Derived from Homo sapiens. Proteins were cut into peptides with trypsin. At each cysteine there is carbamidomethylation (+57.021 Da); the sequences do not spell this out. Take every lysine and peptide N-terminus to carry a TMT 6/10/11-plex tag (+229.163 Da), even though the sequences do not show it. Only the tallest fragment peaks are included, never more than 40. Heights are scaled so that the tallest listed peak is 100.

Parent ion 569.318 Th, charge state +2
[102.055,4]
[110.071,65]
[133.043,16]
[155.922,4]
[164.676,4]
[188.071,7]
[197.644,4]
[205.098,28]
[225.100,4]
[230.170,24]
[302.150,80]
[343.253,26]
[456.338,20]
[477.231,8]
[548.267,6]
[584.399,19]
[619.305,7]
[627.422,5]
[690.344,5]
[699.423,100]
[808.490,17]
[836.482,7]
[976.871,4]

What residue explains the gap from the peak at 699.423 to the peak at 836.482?
Taking the difference yields 137.059, in agreement with histidine (H), residue mass 137.059.

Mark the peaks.
Imm-H	110.071
y_1+	205.098
whole tag	230.170
y_2+	302.150
b_1+	343.253
b_2+	456.338
b_3+	584.399
b_4+	699.423
a_5+	808.490
b_5+	836.482

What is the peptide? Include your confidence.
LLQDHPW (confidence 99%)

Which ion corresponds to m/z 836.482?
The signal at m/z 836.482 is annotated b_5+: the first 5 residues (LLQDH), charge 1+.

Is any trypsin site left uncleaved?
No missed cleavages.

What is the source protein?
ATP-citrate synthase (ACLY, P53396), residues 43 to 49.